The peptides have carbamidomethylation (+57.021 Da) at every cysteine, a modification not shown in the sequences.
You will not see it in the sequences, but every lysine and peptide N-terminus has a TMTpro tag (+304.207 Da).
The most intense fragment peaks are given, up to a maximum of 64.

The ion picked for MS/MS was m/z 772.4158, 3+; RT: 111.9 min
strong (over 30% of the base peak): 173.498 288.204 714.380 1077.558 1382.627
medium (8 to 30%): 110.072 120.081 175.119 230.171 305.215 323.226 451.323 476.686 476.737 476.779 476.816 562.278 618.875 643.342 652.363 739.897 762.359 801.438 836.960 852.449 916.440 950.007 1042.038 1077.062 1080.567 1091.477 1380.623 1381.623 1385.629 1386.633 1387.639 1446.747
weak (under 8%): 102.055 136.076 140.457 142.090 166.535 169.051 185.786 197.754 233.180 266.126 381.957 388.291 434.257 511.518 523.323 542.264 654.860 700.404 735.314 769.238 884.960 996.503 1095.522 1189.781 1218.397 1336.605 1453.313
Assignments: {"y(1) +R": 175.119, "y(2) +I": 288.204, "y(5) +PEE": 643.342, "y(6) +A": 714.380, "y(8) +SD": 916.440, "y(11) +EQY": 1336.605, "y(12)++ +K": 884.960, "b(1) +E": 434.257, "b(5)++": 618.875, "b(6)++ +Y": 700.404, "b(8)++ +SD": 801.438, "b(9)++ +A": 836.960, "b(11)++ +PE": 950.007, "E immonium": 102.055, "Y immonium": 136.076, "whole tag": 305.215}
Best candidate: ELKEQYSDAPEEIR
Posterior probability: 99%
Chemical formula: C89[13C]14H165N21[15N]4O34
Calculated monoisotopic mass: 2314.2302 Da
Precursor error: -2.0 ppm
Intensity explained: 29%
Bond coverage: 10 of 13
Protein: Neuroguidin (Ngdn, Q9DB96)
Neutral mass: 2314.226 Da

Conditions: Organism: Mus musculus. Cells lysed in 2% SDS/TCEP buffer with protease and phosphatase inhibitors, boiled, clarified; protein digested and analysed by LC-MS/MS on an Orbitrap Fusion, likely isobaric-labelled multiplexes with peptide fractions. The protease used was trypsin. Tandem mass spectra were obtained on Orbitrap Fusion by means of HCD fragmentation.